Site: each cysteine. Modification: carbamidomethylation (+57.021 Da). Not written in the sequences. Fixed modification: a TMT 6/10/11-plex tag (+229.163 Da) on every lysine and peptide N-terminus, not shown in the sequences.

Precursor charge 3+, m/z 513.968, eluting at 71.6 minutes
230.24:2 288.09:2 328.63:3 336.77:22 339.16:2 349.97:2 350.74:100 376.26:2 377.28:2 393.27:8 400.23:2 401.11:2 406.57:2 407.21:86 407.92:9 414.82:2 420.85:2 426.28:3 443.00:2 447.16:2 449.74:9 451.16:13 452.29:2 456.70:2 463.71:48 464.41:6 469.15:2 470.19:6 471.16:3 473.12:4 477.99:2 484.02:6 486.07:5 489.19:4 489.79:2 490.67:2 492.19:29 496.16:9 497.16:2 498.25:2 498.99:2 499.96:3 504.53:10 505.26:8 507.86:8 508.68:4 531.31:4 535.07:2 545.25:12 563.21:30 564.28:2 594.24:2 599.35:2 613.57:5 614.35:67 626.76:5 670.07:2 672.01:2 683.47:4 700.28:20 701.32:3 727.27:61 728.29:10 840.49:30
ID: IGYHLLYYLR
Certainty: 0.99
Competing matches: nothing close
Molecular formula: C73[13C]4H115N16[15N]O16
Cleavages seen: 8 of 9
Organism: Mus musculus
Order not fixed by the main ion series: I1-G2
Annotation:
288.09 → y2
350.74 → b4 2+
400.23 → b2
407.21 → b5 2+
420.85 → y6 2+
451.16 → y3
452.29 → y3 isotope
463.71 → b6 2+
489.19 → y7 2+
545.25 → b7 2+ or b3-H2O
563.21 → b3
564.28 → b3 isotope
614.35 → y4
626.76 → b8 2+
683.47 → b9 2+
700.28 → b4
701.32 → b4 isotope
727.27 → y5
728.29 → y5 isotope
840.49 → y6

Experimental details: Sample origin: Mus musculus. Lysates acetone precipitated, reduced, alkylated, trypsin digested, TMT labelled and mixed, high pH reversed-phase fractionated into 24 concatenated fractions; nanoLC C18 on Orbitrap Fusion Lumos in SPS-MS3 mode. Protein digestion was performed with trypsin. Peptides were fragmented with CID. Fragment m/z values are accurate only to about 0.5.